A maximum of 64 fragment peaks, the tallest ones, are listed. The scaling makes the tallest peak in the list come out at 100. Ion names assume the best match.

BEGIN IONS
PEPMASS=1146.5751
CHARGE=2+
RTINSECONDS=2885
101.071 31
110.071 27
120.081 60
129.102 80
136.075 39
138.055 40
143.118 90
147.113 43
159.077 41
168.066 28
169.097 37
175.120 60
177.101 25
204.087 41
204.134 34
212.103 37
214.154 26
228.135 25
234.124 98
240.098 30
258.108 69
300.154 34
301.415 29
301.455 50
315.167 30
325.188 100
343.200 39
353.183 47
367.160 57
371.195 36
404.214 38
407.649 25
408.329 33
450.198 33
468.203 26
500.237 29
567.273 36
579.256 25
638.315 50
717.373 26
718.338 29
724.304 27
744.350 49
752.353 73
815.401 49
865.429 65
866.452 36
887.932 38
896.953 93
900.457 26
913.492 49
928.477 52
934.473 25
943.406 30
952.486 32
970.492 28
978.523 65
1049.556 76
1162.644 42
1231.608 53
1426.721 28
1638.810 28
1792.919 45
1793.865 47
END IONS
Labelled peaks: 896.953 = y16^2, 129.102 = y1-H2O, 1049.556 = y9, 752.353 = y6, 258.108 = b3, 978.523 = y8, 865.429 = y7, 367.160 = PGPD internal, 638.315 = y5, 353.183 = b4-H2O, 1792.919 = y16, 147.113 = y1, 1162.644 = y10, 136.075 = Y immonium, 404.214 = y3, 371.195 = b4, 567.273 = y4, 300.154 = GIE internal, 952.486 = y17-H2O^2, 240.098 = b3-H2O, 315.167 = y2-H2O, 500.237 = b5, 1638.810 = y14
Candidate peptides:
1. EAGIEPGPDTYLALLNAYAE[Carbamidomethyl]K	70%
2. another sequence or form	30%
Measured neutral mass: 2291.136 Da

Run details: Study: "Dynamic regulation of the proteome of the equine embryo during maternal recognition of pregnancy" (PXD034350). Origin (species): Equus caballus. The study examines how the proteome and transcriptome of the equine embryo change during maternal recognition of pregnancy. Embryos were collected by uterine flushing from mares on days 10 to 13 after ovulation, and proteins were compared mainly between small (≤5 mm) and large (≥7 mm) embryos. The sample: material: embryo (conceptus). Enzyme used for proteolysis: trypsin. Recorded with HCD fragmentation (instrument: Q Exactive HF).